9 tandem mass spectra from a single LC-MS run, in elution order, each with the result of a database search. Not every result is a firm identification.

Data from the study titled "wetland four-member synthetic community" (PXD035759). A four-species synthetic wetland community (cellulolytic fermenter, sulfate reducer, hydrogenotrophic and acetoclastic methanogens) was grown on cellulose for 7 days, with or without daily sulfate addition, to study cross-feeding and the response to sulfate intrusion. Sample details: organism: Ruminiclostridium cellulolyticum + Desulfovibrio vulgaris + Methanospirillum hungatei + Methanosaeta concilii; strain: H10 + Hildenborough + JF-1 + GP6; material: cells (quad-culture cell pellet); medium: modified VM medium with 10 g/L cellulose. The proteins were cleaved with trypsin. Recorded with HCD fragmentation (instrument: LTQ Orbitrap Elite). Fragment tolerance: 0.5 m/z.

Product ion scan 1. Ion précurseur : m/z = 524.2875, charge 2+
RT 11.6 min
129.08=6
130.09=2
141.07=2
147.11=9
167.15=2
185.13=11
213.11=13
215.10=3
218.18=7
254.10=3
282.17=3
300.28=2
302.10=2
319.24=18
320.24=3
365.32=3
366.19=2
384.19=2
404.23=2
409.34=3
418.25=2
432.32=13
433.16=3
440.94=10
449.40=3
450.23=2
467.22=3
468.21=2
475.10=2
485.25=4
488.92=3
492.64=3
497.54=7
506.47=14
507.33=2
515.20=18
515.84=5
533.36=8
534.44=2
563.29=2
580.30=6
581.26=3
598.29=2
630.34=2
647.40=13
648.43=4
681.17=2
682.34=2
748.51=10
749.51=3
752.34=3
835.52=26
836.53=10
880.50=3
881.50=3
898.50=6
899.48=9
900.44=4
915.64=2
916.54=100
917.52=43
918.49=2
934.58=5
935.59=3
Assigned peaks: -
Hits: unidentified

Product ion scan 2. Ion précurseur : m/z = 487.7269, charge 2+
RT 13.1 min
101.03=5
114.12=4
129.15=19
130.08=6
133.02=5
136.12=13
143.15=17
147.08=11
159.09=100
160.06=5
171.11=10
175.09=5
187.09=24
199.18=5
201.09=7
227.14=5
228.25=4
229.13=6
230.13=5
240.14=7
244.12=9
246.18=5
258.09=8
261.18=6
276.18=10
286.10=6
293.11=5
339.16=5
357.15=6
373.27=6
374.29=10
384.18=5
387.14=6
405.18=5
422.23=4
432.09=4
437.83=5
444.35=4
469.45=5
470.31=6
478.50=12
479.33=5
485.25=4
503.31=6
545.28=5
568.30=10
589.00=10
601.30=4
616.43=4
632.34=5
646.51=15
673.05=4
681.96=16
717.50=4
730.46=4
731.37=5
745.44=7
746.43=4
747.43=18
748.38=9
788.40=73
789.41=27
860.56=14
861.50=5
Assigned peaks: 147.08 [y1], 276.18 [y2], 405.18 [y3], 568.30 [y4], 731.37 [y5], 788.40 [y6], 187.09 [b2], 244.12 [b3], 129.15 [y1-18], 258.09 [y2-18], 159.09 [a2], 136.12 [imm Y], 789.41 [y6 13C]
Hits: {"SVGYYEEK": "99%"}
Modified residues: none
Formula: C44H63N9O16

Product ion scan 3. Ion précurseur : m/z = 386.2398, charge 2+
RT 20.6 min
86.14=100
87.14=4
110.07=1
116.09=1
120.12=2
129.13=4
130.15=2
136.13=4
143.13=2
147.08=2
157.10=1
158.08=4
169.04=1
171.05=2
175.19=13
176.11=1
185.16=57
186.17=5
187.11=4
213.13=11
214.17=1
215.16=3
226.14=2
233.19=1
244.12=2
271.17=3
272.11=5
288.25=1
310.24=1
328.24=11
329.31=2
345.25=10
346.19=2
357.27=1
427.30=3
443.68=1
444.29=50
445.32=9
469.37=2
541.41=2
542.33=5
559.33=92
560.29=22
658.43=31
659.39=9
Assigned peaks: 175.19 [y1], 288.25 [y2], 345.25 [y3], 444.29 [y4], 559.33 [y5], 658.43 [y6], 213.13 [b2], 328.24 [b3], 158.08 [y1-17], 542.33 [y5-17], 185.16 [a2], 445.32 [y4 13C], 560.29 [y5 13C], 659.39 [y6 13C]
Hits: {"IVDVGLR": "98%"}
Modified residues: none
Formula: C34H62N10O10

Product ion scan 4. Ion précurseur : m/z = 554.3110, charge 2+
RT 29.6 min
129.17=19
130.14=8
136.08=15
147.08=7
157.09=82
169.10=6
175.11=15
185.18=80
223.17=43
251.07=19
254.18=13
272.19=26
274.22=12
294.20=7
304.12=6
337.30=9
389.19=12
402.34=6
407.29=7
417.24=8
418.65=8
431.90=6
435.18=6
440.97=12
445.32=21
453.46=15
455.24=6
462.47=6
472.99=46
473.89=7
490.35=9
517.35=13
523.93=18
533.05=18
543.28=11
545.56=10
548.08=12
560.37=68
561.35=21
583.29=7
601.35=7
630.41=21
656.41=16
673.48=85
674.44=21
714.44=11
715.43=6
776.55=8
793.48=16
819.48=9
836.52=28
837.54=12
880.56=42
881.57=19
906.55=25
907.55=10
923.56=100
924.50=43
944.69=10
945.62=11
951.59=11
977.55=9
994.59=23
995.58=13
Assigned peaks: -
Hits: unassigned

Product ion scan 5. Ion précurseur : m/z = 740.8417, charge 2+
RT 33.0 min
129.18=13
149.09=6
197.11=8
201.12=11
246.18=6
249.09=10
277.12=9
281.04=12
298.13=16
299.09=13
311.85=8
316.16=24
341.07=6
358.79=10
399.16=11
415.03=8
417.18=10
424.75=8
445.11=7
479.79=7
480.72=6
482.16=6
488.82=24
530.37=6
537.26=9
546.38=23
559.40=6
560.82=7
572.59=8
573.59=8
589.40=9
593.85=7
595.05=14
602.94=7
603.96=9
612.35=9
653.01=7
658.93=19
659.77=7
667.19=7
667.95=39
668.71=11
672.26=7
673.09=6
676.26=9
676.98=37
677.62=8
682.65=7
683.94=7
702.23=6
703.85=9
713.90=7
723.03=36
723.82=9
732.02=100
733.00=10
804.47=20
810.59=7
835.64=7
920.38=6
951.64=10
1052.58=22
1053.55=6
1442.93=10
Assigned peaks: -
Hits: unidentified

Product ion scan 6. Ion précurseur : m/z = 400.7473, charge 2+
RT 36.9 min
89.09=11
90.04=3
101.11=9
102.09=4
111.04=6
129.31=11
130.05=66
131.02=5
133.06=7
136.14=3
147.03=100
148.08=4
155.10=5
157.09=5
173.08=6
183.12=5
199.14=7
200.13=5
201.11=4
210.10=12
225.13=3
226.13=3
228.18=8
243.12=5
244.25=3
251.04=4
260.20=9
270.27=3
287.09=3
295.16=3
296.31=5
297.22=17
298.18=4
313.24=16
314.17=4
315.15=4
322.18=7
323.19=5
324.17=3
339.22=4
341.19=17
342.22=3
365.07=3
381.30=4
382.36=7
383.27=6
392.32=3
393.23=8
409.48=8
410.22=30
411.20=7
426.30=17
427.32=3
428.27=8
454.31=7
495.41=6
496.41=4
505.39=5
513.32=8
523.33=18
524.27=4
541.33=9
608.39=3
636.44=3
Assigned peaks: 147.03 [y1], 260.20 [y2], 541.33 [b5], 130.05 [y1-17], 225.13 [b2-18], 523.33 [b5-18], 636.44 [b6-18], 513.32 [a5]
Hits: {"EIALNIK": "45%"}

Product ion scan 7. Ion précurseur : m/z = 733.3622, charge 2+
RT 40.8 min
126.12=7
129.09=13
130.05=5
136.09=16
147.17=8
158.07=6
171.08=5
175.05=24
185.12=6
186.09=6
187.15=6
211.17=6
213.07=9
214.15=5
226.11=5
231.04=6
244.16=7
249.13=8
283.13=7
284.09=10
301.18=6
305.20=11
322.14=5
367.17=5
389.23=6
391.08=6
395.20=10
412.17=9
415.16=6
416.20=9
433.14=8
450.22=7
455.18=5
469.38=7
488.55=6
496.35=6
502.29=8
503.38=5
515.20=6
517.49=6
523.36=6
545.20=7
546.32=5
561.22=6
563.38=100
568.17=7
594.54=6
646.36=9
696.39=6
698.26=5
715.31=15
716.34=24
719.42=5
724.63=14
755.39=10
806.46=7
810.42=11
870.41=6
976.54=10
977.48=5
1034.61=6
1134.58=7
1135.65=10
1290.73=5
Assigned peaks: -
Hits: unidentified

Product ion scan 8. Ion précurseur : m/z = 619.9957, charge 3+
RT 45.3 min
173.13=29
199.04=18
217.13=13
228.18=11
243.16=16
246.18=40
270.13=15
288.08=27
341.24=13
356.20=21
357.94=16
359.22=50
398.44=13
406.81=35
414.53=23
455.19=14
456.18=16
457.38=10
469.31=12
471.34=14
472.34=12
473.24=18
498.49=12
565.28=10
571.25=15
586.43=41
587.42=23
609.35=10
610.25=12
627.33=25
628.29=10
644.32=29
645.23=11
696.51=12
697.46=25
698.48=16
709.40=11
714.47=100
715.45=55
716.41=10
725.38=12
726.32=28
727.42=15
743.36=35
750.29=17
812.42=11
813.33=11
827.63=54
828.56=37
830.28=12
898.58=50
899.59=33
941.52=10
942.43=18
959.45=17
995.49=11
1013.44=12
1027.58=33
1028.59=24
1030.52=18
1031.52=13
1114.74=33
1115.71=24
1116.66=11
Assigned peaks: -
Hits: unknown

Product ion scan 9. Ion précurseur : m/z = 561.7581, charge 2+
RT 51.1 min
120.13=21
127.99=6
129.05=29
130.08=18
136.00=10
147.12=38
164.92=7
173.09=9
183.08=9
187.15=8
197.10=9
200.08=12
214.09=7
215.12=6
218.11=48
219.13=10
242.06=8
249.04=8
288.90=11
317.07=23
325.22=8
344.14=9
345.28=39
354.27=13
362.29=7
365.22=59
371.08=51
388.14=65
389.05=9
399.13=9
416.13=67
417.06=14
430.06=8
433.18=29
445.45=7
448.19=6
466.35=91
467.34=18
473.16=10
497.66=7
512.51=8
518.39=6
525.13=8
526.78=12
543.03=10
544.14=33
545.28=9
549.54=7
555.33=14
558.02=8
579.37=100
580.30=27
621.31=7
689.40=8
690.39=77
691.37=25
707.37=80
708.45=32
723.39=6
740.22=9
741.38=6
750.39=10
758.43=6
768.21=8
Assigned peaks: -
Hits: no confident match